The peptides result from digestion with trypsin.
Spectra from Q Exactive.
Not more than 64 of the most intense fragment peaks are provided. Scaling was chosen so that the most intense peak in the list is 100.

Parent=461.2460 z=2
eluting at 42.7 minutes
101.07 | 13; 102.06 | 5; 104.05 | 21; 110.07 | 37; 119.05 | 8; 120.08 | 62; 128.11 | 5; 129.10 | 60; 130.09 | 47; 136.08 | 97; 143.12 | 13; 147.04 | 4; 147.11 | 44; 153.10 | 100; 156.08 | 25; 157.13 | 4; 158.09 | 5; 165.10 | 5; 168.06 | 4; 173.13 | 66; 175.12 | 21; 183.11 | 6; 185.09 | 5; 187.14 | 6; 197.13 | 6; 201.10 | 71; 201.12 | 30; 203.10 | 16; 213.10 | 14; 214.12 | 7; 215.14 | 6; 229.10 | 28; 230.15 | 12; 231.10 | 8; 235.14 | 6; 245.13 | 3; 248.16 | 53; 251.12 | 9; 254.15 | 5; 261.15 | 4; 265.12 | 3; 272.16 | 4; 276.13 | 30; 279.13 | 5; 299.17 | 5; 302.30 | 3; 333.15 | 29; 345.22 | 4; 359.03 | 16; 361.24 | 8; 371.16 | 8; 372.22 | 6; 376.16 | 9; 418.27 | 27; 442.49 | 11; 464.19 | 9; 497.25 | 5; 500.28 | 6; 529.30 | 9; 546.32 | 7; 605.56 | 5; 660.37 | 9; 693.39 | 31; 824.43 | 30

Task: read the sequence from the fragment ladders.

The precursor's neutral mass is 920.477 Da, given m/z 461.2460 and charge 2+.

y fragments, read from the C-terminus, starting with one water and one proton (19.018):
y1 147.11: +128.09 = K
y2 248.16: +101.05 = T
y3 361.24: +113.08 = L/I
y4 418.27: +57.03 = G
y5 546.32: +128.05 = Q
y6 693.39: +147.07 = F
y7 824.43: +131.04 = M
Last y ion to whole peptide (MH+): 97.05 = P

Series: b; read from: N-terminus; start: a proton (1.007):
b2 229.10: +228.09 = a gap consistent with D + L/I, or E + V, or M + P, or N + N
b3 376.16: +147.06 = F

Match = PMFQGITK, mass (calc.) = 920.479 Da. Caveat: nothing in these steps tells L from I.

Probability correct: 99%
Assignments:
101.07	immonium Q
104.05	immonium M
120.08	immonium F
129.10	y1-H2O
130.09	y1-NH3
147.11	y1
201.10	a2
201.12	y4-NH3^2
229.10	b2
230.15	y2-H2O
248.16	y2
254.15	int. GIT-H2O
272.16	int. GIT
299.17	int. QGI
333.15	int. FQG
361.24	y3
376.16	b3
418.27	y4
464.19	int. MFQG
529.30	y5-NH3
546.32	y5
693.39	y6
824.43	y7